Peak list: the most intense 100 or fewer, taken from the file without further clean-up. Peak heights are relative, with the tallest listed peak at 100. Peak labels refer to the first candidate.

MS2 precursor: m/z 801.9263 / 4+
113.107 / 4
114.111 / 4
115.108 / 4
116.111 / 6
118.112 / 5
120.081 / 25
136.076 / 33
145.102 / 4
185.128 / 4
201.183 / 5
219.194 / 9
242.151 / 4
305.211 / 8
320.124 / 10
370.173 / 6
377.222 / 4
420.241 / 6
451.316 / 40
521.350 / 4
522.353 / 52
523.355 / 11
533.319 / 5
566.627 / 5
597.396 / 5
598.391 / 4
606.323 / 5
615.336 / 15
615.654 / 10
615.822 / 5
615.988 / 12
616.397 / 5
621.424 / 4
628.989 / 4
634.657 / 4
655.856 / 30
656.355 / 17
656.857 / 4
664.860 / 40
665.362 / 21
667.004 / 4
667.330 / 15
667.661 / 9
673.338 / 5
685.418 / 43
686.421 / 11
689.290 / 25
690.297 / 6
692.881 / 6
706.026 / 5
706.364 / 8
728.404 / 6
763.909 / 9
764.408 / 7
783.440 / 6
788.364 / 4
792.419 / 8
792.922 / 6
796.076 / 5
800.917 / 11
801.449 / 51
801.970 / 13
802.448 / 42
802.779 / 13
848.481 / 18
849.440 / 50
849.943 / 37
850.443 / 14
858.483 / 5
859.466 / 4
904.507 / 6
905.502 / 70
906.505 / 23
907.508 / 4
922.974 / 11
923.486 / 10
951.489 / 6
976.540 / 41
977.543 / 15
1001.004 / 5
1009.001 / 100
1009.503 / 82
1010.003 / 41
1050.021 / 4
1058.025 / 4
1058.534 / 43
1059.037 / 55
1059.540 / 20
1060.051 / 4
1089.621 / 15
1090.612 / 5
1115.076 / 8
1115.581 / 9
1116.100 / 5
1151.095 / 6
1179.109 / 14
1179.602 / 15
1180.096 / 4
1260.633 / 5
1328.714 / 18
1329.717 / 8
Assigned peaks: 451.316 [y1 +K[+304.2054]]; 522.353 [y2 +A]; 685.418 [y3 +Y]; 848.481 [y4 +Y]; 905.502 [y5 +G]; 976.540 [y6 +A]; 1089.621 [y7 +L]; 420.241 [b1 +[+304.2054]-D]; 533.319 [b2 +I]; 858.483 [b5 +PEV]; 1328.714 [b9]; 664.860 [b9++]; 763.909 [b11++ +PT]; 792.419 [b12++ +G]; 849.440 [b13++ +N]; 922.974 [b14++ +F]; 951.489 [b15++ +G]; 1009.001 [b16++ +D]; 1058.534 [b17++ +V]; 1115.076 [b18++ +L]; 1179.109 [b20++ +AG]; 1260.633 [b21++ +Y]; 606.323 [b8-H2O++]; 655.856 [b9-H2O++]; 1050.021 [b17-NH3++]; 185.128 [int LA]; 242.151 [int LAG]; 320.124 [int FGD]; 370.173 [int PTGN]; 136.076 [imm Y]; 305.211 [intact tag]; 113.107 [tag reporter]; 114.111 [tag reporter]; 115.108 [tag reporter]; 116.111 [tag reporter]; 118.112 [tag reporter]; 523.355 [y2 M+1]; 656.355 [b9-H2O++ M+1]; 656.857 [b9-H2O++ M+2]; 665.362 [b9++ M+1]; 686.421 [y3 M+1]; 764.408 [b11++ M+1]; 792.922 [b12++ M+1]; 849.943 [b13++ M+1]; 850.443 [b13++ M+2]; 906.505 [y5 M+1]; 907.508 [y5 M+2]; 977.543 [y6 M+1]; 1009.503 [b16++ M+1]; 1010.003 [b16++ M+2]; 1059.037 [b17++ M+1]; 1059.540 [b17++ M+2]; 1060.051 [b17++ M+3]; 1115.581 [b18++ M+1]; 1179.602 [b20++ M+1]; 1180.096 [b20++ M+2]; 1329.717 [b9 M+1]
Match: [+304.2054]-DIPEVHFSVPTGNFGDVLAGYYAK[+304.2054] (prob. 99%)
PTMs: an iTRAQ 8-plex tag on the N-terminus and an iTRAQ 8-plex tag on K24
Formula: C135[13C]14H222N34[15N]2O42
Error: +0.3 ppm
Bond coverage: 17 of 23
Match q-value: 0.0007
Protein's organism: Phaeodactylum tricornutum
Observed mass: 3203.676 Da
Order not fixed by the main ion series: P3-V5, H6-V9, P10-T11

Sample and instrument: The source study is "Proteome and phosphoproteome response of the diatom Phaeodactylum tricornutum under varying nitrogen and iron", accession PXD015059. Organism of origin: Phaeodactylum tricornutum. Sample conditions: material: cells. Protease for the digest: trypsin. Recorded on LTQ Orbitrap Velos.